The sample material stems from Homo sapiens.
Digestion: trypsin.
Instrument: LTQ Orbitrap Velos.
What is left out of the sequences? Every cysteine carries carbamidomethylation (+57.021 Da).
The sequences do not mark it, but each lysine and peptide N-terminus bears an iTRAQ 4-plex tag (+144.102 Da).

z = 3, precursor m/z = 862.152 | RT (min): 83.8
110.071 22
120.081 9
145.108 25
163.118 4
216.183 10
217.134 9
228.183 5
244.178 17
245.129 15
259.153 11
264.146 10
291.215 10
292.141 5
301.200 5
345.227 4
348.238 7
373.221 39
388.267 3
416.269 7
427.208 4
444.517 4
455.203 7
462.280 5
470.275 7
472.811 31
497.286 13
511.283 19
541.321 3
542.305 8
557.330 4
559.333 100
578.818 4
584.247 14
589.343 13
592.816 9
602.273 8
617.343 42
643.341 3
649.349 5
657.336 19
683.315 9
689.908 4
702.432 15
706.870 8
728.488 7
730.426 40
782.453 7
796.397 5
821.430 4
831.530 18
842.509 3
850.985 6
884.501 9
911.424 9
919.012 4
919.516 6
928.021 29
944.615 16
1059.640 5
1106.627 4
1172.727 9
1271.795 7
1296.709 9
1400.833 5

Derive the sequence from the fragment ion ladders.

Precursor record: m/z 862.152 | charge 3+ | neutral mass 2583.434 Da.

In the y series, reading runs from the C-terminus and begins at water plus a proton (19.018):
y1 291.215: +272.197 = K(+144.10)
y2 348.238: +57.023 = G
y3 462.280: +114.042 = N
y4 559.333: +97.053 = P
y5 831.530: +272.197 = K(+144.10)
y6 944.615: +113.085 = L/I
y7 1059.640: +115.025 = D
y8 1172.727: +113.087 = L/I
y9 1271.795: +99.068 = V
y10 1400.833: +129.038 = E
From: last y ion; to: whole peptide (MH+); difference: 1183.61 = an unassigned stretch

We read the b series from the N-terminus, starting from a proton (1.007):
b1 244.178: +243.171 = V with the terminal +144.10
b2 373.221: +129.043 = E
b3 470.275: +97.054 = P
b4 617.343: +147.068 = F
b5 730.426: +113.083 = L/I
b7 884.501: +154.075 = maybe G + P; order not shown

From b 884.501, y 1400.833 and the neutral mass: 300.11 = maybe H + Y, or N + W; order not shown

Partial sequence: VEPFL{154.075}{300.11}EVLDLKPNGK. Read L as L or I.

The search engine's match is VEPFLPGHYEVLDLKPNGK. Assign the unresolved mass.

154.075 = PG (calculated 154.074)
300.11 = HY (calculated 300.122)
Whole peptide: calculated 2583.443 Da, measured 2583.434.

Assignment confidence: 0.99
Annotated peaks: 291.215 y1 | 348.238 y2 | 462.280 y3 | 559.333 y4 | 831.530 y5 | 416.269 y5++ | 944.615 y6 | 472.811 y6++ | 1059.640 y7 | 1172.727 y8 | 1271.795 y9 | 1400.833 y10 | 782.453 y11++ | 850.985 y12++ | 928.021 y14++ | 1106.627 y17++ | 244.178 b1 | 373.221 b2 | 470.275 b3 | 617.343 b4 | 730.426 b5 | 884.501 b7 | 511.283 b8++ | 592.816 b9++ | 657.336 b10++ | 706.870 b11++ | 541.321 y4-H2O | 542.305 y4-NH3 | 919.012 y14-H2O++ | 919.516 y14-NH3++ | 216.183 a1 | 345.227 a2 | 589.343 a4 | 702.432 a5 | 217.134 internal PF-CO | 245.129 internal PF | 292.141 internal PGH | 455.203 internal PGHY | 584.247 internal PGHYE | 649.349 internal PFLPGH | 683.315 internal PGHYEV | 110.071 imm(H) | 120.081 imm(F)